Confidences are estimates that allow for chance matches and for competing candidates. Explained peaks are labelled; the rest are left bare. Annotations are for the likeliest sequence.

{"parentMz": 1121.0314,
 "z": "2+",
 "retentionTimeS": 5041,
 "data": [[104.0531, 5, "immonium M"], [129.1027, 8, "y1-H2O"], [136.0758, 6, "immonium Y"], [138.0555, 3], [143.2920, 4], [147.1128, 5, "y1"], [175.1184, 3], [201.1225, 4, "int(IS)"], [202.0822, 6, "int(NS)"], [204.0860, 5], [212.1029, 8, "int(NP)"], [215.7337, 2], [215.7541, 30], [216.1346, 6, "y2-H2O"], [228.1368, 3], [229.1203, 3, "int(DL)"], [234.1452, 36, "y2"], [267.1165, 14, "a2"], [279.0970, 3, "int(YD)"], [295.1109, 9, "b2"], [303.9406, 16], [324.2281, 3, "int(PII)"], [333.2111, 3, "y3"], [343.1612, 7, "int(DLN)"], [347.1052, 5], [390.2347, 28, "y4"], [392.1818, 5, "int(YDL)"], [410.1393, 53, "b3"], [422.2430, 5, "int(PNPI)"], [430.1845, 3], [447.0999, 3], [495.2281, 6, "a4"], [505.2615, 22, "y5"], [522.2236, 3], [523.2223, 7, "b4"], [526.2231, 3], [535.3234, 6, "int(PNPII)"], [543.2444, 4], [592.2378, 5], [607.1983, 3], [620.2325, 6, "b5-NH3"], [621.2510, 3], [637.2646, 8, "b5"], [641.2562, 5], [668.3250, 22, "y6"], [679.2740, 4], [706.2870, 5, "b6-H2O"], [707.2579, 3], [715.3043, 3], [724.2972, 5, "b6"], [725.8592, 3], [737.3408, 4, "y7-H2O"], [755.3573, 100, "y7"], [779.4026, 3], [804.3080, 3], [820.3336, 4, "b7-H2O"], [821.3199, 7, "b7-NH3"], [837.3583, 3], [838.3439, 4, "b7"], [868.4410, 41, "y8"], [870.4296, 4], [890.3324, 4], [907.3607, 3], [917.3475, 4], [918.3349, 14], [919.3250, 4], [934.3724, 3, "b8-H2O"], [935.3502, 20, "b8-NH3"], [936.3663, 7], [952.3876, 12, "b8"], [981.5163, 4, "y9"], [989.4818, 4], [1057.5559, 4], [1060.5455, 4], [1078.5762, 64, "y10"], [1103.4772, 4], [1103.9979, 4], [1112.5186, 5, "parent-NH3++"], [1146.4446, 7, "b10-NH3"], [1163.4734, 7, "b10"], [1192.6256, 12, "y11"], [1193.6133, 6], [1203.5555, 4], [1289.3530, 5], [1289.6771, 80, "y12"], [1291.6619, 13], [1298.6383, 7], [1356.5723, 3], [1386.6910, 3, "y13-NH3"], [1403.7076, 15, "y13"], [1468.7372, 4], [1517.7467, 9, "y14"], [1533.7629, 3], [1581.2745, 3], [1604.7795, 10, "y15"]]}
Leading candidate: MYDLNSNNPNPIISYDGVSK
Assignment confidence: confident, 99%
Not ruled out: n/a
Mods: none
Precursor error: +2.8 ppm
Explained intensity: 75%
Bonds covered: 18 of 19
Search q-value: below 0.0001
Protein match: Target of rapamycin complex subunit LST8 (Mlst8, Q9DCJ1)

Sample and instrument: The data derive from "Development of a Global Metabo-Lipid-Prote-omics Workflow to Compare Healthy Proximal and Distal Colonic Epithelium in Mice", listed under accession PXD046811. The sample under study is from Mus musculus. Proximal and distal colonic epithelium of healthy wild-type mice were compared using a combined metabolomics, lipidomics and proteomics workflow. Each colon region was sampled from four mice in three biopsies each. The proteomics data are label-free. Recorded for this sample: genotype: wild type; health: healthy. Digestion enzyme: trypsin. MS2 spectra: HCD, acquired on Q Exactive HF-X.